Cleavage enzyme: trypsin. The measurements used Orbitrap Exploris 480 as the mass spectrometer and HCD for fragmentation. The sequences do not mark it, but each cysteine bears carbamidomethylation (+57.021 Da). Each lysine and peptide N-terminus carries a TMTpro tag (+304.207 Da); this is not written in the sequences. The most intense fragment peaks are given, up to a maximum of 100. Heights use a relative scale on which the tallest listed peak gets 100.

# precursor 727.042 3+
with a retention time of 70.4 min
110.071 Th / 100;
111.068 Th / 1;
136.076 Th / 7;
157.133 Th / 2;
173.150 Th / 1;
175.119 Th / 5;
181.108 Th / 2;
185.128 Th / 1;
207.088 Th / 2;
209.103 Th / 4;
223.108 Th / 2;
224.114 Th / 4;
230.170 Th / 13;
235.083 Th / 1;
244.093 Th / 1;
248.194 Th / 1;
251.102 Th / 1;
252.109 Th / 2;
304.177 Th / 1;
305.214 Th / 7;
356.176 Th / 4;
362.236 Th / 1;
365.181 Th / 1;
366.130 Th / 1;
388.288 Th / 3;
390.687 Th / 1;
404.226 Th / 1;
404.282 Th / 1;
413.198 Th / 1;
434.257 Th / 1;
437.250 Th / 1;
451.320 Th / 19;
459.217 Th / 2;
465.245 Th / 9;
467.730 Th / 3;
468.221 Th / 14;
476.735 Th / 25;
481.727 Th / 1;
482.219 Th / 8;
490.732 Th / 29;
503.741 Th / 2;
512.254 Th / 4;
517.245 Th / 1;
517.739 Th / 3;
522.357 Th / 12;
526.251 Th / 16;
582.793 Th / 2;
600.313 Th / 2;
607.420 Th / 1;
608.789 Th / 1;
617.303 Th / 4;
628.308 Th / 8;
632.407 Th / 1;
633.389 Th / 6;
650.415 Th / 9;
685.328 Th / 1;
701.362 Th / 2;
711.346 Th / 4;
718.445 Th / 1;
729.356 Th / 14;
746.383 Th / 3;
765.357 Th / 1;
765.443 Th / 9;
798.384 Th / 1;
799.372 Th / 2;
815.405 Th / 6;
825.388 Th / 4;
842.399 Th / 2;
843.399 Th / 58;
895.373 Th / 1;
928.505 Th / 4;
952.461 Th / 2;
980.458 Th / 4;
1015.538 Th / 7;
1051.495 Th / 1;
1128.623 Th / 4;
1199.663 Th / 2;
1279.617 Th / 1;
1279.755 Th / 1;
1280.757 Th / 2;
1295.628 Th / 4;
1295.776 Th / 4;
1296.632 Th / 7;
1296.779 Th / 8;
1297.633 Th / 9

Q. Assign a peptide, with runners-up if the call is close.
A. CYTNHALSYDQAK [very strong]

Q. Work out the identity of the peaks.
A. 110.071 (imm(H)), 136.076 (imm(Y)), 157.133 (AL-CO internal), 181.108 (HA-CO internal), 185.128 (AL internal), 209.103 (HA internal), 223.108 (SY-CO internal), 224.114 (NH-CO internal), 244.093 (DQ internal), 251.102 (SY internal), 252.109 (NH internal), 305.214 (tag ion), 366.130 (SYD internal), 437.250 (a1), 451.320 (y1), 465.245 (b1), 481.727 (b5-H2O++), 482.219 (b5-NH3++), 490.732 (b5++), 517.245 (b6-H2O++), 517.739 (b6-NH3++), 522.357 (y2), 526.251 (b6++), 582.793 (b7++), 600.313 (a2), 617.303 (b8-H2O++), 628.308 (b2), 632.407 (y3-H2O), 633.389 (y3-NH3), 650.415 (y3), 701.362 (a3), 711.346 (b3-H2O), 729.356 (b3), 765.357 (b10++), 765.443 (y4), 815.405 (a4), 825.388 (b4-H2O), 843.399 (b4), 928.505 (y5), 952.461 (a5), 980.458 (b5), 1015.538 (y6), 1051.495 (b6), 1128.623 (y7), 1199.663 (y8)